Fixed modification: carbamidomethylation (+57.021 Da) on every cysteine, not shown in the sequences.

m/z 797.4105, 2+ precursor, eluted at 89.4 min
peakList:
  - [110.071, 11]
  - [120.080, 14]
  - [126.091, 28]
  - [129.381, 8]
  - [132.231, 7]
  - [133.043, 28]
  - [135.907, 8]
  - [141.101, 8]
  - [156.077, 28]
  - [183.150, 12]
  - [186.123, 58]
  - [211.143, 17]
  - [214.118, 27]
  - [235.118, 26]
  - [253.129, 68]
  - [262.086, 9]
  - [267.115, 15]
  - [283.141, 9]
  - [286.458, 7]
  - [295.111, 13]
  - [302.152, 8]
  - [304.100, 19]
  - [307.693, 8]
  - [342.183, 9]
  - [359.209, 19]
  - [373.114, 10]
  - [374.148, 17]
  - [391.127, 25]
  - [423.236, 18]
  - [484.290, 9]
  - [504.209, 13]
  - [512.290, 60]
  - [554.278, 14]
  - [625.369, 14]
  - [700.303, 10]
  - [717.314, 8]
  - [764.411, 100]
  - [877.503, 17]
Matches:
1. NVCTELLPIMK[Acetyl]PH [confident]
Modifications: acetylation on K11
Calculated mass: 1592.8055 Da
Mass error: +0.6 ppm
Bond coverage: 8 of 12
Protein match: Carbonyl reductase [NADPH] 3 (Cbr3, Q8K354)
Measured neutral mass: 1592.806 Da
Peptide ends: one end was not made by the enzyme
Stretches of unproven order: N1-V2, T4-L6, P8-I9
Ion assignments:
110.071	immonium H
126.091	immonium K(ac)-NH3
133.043	immonium C(cam)
156.077	y1
183.150	int LP-CO
186.123	a2
211.143	int LP
214.118	b2
235.118	y2-H2O
253.129	y2
262.086	int CT
302.152	int MK[Acetyl]
342.183	int PIM
373.114	int CTE-H2O
374.148	b3
391.127	int CTE
423.236	y3
504.209	int CTEL
512.290	int PIMK[Acetyl]
554.278	y4
700.303	b6-NH3
717.314	b6
764.411	y6
877.503	y7

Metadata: The sample was sourced from Mus musculus. Experimental condition: strain: 3T3-L1; material: differentiating adipocyte cells; extract: acetyl-lysine peptide immunoaffinity enrichment. Proteolytic enzyme: trypsin. Acquisition was done on Q Exactive HF.